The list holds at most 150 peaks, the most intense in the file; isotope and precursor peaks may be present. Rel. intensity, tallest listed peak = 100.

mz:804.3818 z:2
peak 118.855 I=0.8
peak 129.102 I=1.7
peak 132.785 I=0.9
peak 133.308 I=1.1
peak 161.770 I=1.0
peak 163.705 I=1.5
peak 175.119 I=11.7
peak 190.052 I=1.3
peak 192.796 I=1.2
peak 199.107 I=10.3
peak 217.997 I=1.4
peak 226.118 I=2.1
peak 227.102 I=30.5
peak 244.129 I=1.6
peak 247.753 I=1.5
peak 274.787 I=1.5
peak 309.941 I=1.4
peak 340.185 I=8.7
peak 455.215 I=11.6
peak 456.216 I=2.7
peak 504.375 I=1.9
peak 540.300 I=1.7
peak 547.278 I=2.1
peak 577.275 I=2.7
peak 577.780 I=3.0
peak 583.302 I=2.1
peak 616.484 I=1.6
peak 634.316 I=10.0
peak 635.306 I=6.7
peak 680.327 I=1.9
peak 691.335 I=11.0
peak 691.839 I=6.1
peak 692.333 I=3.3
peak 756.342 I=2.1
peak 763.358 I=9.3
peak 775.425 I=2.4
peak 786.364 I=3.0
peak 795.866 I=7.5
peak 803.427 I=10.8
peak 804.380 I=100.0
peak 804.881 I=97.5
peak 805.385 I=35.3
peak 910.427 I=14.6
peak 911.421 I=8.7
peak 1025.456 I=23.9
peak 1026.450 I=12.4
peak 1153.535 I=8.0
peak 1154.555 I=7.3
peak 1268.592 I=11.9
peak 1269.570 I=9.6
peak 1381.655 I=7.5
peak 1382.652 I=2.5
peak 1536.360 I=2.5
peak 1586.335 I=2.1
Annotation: 175.119 (y1); 547.278 (y5); 634.316 (y6); 763.358 (y7); 910.427 (y8); 1025.456 (y9); 1153.535 (y10); 577.275 (y10^2+); 1268.592 (y11); 1381.655 (y12); 691.335 (y12^2+); 227.102 (b2); 340.185 (b3); 455.215 (b4); 583.302 (b5); 680.327 (b6-H2O); 199.107 (a2); 795.866 (prec-NH3^2+); 804.380 (prec^2+); 244.129 (internal-DK); 456.216 (b4 isotope); 577.780 (y10^2+ isotope); 691.839 (y12^2+ isotope); 804.881 (prec^2+ isotope); 805.385 (prec^2+ 2nd isotope); 1026.450 (y9 isotope); 1382.652 (y12 isotope)
Candidates:
* PEIDKDFESSGLDR | almost certain, 99%
Formula: C68H106N18O27
Error: +1.0 ppm
Intensity explained: 85%
Species: Homo sapiens
Stretches of unproven order: P1-E2, S10-D13

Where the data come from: Source species: Homo sapiens. Fragmented using HCD.